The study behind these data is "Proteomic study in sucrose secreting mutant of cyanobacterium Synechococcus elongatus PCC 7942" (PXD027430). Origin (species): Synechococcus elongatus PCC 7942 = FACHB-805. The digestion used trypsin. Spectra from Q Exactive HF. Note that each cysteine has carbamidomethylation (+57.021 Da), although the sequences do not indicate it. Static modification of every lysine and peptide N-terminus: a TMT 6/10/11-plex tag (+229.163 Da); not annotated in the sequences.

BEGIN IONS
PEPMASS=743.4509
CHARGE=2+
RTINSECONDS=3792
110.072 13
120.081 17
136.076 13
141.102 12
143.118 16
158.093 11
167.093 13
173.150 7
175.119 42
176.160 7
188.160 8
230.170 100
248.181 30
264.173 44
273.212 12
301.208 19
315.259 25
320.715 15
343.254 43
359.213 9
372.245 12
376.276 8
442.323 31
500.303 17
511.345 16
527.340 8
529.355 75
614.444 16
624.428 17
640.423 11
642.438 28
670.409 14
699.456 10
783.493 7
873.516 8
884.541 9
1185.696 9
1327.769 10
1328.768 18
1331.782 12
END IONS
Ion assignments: y1+ (175.119), y8+ (873.516), y11+ (1185.696), b1+ (301.208), b2+ (372.245), b3+ (500.303), b5+ (670.409), b6+ (783.493), b7+ (884.541), y1-NH3+ (158.093), a1+ (273.212), intact tag (230.170)
Likeliest peptide: AAQLGLTLINSR 0.99
Theoretical neutral mass: 1484.8878 Da
Mass error: -0.3 ppm
Explained intensity: 33%
Backbone bonds with an ion: 8 of 11
Measured neutral mass: 1484.887 Da